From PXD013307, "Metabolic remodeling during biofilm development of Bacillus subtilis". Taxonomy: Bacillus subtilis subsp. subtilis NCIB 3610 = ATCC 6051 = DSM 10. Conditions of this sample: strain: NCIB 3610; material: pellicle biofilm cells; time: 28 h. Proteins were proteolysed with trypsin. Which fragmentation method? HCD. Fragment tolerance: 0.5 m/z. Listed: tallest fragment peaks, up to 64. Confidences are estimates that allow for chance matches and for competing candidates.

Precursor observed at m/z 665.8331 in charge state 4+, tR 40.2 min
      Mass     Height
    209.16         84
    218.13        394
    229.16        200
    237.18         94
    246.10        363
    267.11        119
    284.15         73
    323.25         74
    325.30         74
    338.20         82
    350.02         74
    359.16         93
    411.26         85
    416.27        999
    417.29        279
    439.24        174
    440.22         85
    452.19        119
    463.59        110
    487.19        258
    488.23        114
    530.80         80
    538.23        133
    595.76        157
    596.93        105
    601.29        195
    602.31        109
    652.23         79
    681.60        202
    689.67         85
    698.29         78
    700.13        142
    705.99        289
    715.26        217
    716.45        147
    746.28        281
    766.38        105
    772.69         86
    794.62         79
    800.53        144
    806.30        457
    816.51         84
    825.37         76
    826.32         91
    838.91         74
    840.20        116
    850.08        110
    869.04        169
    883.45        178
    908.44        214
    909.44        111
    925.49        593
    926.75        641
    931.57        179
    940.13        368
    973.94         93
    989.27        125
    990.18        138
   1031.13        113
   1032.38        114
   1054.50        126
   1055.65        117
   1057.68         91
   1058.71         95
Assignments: 416.27 = y_4, 925.49 = y_9, 218.13 = a_2, 246.10 = y_2, 417.29 = y_4 iso1, 487.19 = y_5, 715.26 = y_7, 601.29 = y_6, 1054.50 = y_10, 989.27 = y_18++, 488.23 = y_5 iso1, 359.16 = y_3, 973.94 = b_17++, 1057.68 = y_19++, 698.29 = y_7-NH3, 825.37 = y_15++
Proposed sequence: NMTSIHVIDC(+57.02)IGQHEPINNAGIAR (prob. 99%)
Chemical formula: C111H182N36O36S2; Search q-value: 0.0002; From protein: HTH-type transcriptional regulator PchR (pchR, P40762); Position in protein: 46-69; Precursor neutral mass: 2659.303 Da; Order not fixed by the main ion series: N1-I5, V7-D9, C10-H14, P16-I17, A23-R24